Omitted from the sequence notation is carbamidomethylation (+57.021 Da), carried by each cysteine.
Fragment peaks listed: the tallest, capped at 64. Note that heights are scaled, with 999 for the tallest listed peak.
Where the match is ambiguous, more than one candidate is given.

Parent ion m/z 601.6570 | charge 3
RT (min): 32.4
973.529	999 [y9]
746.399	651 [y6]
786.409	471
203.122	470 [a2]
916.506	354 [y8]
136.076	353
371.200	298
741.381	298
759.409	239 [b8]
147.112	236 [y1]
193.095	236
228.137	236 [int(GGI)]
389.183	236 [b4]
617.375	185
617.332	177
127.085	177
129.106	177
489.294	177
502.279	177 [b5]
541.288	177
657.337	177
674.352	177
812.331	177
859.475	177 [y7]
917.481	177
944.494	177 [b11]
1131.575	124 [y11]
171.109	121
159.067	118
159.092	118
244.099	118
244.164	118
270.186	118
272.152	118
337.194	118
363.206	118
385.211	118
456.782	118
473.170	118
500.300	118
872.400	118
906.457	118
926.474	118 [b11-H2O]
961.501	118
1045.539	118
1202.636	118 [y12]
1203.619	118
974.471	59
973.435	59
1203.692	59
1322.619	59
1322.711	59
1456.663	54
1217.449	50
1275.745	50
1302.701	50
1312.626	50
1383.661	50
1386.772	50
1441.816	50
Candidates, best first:
1. MVSAIVASAGGIEEDLIK, 0.99
PTMs: none
Precursor error: -0.2 ppm
Bond coverage: 10 of 17
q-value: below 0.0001

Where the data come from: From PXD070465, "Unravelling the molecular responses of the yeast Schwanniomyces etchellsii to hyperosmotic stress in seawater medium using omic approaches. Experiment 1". Experimental condition: organism: Schwanniomyces etchellsii; strain: CECT 11406; material: yeast cells. The enzyme used for digestion was trypsin. Instrument | TripleTOF 6600+.